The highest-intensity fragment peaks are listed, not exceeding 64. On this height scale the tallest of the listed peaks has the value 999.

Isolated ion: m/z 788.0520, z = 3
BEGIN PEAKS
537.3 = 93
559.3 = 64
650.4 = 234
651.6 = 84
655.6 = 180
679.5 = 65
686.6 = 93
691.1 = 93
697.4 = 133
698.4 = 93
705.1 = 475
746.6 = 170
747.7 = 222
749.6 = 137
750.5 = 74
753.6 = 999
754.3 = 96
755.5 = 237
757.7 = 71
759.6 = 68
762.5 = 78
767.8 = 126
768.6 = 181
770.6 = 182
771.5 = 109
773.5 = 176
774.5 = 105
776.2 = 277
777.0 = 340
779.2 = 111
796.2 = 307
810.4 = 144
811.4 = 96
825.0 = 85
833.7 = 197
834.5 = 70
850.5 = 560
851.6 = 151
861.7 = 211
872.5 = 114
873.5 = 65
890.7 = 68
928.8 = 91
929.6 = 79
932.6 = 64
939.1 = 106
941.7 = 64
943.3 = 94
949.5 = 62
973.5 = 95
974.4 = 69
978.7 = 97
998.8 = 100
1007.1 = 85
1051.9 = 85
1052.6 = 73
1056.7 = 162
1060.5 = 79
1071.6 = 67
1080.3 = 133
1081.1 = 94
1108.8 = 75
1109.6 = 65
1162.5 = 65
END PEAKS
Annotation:
  697.4 y6+
  810.4 y7+ +L
  973.5 y8+ +Y
  773.5 b7+
  777.0 b14++
  833.7 b15++ +L
  890.7 b16++ +N
  998.8 b18++ +TD
  1080.3 b19++ +Y
  1108.8 b20++ +G
  774.5 b7+ isotope
  811.4 y7+ isotope
  974.4 y8+ isotope
Candidate: SRDIDGEITTLTSYLNTDYGK
Match confidence: 0.90
Formula: C101H160N26O39 | Theoretical neutral mass: 2361.1336 Da | Precursor mass error: +0.2 ppm | Bonds covered: 8 of 20 | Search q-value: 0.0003 | Observed mass: 2361.134 Da | Residues whose order the peaks leave open: S1-E7, I8-S13, T17-D18

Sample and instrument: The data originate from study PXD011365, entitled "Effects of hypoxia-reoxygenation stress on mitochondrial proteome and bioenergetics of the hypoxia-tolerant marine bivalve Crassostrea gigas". Taxon: Magallana gigas. Recorded for this sample: material: gill mitochondria; extract: phosphoprotein-enriched mitochondrial proteins. Proteolysis was carried out with trypsin. Fragment masses are of low resolution, good to about 0.5 m/z.